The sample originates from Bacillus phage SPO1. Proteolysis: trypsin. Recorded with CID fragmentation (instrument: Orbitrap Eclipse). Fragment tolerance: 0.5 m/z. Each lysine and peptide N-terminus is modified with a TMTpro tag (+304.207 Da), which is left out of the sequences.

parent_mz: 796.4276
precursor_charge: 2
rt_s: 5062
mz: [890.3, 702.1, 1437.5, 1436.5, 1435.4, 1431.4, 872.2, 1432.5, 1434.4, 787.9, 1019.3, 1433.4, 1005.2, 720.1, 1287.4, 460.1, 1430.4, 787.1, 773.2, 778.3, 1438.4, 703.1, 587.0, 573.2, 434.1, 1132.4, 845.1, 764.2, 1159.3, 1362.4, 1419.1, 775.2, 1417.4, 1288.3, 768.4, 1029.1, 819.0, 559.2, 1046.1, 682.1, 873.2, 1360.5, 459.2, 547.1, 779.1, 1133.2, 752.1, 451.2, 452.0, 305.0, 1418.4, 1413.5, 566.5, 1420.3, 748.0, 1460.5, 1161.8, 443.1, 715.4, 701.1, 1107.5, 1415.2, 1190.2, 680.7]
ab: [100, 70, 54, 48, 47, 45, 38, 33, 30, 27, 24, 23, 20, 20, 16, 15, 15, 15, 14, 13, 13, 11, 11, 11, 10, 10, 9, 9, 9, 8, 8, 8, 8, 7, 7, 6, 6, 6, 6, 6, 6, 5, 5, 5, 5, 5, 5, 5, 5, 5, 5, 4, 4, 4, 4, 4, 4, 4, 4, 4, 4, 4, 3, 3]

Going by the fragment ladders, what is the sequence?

Converting the precursor at m/z 796.4276 (2+) to neutral mass gives 1590.841 Da.

For the y series, read from the C-terminus and start from water plus a proton (19.018):
y(n) 460.1: +441.1 = an unresolved gap
y(n) 573.2: +113.1 = L/I
y(n) 720.1: +146.9 = F
y(n) 890.3: +170.2 = possibly A + V, or G + L/I (order not shown)
y(n) 1005.2: +114.9 = D
From the final y ion to the whole peptide (MH+): 586.6 = an unresolved gap

b-ion series, N-terminus onward, starting at 1.007 (a proton):
b2 459.2: +458.2 = possibly G + P, after taking off the terminal +304.21 (order not shown)
b3 587.0: +127.8 = Q
b4 702.1: +115.1 = D
b5 773.2: +71.1 = A
b6 872.2: +99.0 = V
b7 1019.3: +147.1 = F
b8 1132.4: +113.1 = L/I
b10 1360.5: +228.1 = possibly D + L/I, or E + V, or M + P, or N + N (order not shown)
b11 1417.4: +56.9 = G
(MH+ - H2O) less the final b ion: 156.4 = R

Reading, N- to C-terminus: [458.2]QDAVFL[228.1]GR (unresolved stretches are given as masses). Read L as L or I.

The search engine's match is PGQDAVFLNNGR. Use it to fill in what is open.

Gap 458.2 -> (tmtpro)-PG (458.281)
Gap 228.1 -> NN (228.086)
The peptide's calculated mass is 1590.844 Da.

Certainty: firm
Annotated peaks:
mz,ion
460.1,y_4+
573.2,y_5+ +L
720.1,y_6+ +F
890.3,y_8+ +AV
1005.2,y_9+ +D
459.2,b_2+ +PG
587.0,b_3+ +Q
702.1,b_4+ +D
773.2,b_5+ +A
872.2,b_6+ +V
1019.3,b_7+ +F
1132.4,b_8+ +L
1360.5,b_10+ +NN
1417.4,b_11+ +G
443.1,y_4-NH3+
559.2,a_3+
787.1,precursor-H2O++
703.1,b_4+ isotope
1418.4,b_11+ isotope